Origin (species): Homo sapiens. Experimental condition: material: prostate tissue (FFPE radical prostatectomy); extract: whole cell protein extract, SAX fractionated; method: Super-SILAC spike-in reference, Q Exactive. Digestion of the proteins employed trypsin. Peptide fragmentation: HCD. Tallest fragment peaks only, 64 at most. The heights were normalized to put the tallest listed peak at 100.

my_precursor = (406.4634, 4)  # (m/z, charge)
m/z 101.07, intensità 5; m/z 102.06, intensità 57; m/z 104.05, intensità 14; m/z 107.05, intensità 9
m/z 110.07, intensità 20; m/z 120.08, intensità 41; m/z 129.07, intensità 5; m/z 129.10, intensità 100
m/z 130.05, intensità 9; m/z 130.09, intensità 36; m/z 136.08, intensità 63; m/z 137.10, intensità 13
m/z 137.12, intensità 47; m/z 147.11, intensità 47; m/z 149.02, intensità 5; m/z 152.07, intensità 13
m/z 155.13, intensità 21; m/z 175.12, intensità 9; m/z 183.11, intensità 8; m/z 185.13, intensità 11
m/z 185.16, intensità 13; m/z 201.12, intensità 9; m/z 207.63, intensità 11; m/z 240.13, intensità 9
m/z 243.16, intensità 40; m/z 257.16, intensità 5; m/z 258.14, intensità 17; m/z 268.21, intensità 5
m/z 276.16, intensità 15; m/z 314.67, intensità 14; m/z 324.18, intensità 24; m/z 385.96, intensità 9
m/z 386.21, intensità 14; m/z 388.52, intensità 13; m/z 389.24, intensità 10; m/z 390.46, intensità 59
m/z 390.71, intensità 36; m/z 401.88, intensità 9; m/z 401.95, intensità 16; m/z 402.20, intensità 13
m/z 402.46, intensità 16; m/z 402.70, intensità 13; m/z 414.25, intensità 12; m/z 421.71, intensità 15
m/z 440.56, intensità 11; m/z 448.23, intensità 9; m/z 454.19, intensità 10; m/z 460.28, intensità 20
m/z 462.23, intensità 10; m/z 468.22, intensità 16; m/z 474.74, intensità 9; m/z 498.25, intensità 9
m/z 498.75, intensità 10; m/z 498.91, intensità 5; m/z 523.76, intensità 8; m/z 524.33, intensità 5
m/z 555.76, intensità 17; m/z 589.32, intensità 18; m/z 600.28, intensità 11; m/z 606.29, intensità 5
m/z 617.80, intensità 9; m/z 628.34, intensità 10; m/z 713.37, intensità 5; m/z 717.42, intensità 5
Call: RKEVDM[+15.9949]MKEALEK (possible, 50%); or RKEVDMM[+15.9949]KEALEK (possible, 50%)
Localization is not certain.
Protein's organism: Homo sapiens; Neutral mass: 1621.824 Da
Fragment assignments, taking the likeliest candidate: 102.06 -> imm. E, 104.05 -> imm. M, 129.10 -> y1-H2O, 130.09 -> y1-NH3, 147.11 -> y1, 207.63 -> b3 2+, 257.16 -> b4 2+, 258.14 -> y2-H2O, 276.16 -> y2, 314.67 -> b5 2+, 388.52 -> b9 3+, 389.24 -> y3, 390.46 -> p-CH4SO 4+, 390.71 -> p-CH4SO 4+ isotope, 401.95 -> p-H2O 4+, 402.20 -> p-NH3 4+, 402.46 -> p-NH3 4+ isotope, 414.25 -> b3, 460.28 -> y4, 498.25 -> y8 2+, 498.75 -> y8 2+ isotope, 523.76 -> y9-CH4SO 2+, 555.76 -> y9 2+, 589.32 -> y5, 617.80 -> b10 2+, 628.34 -> b5, 717.42 -> y6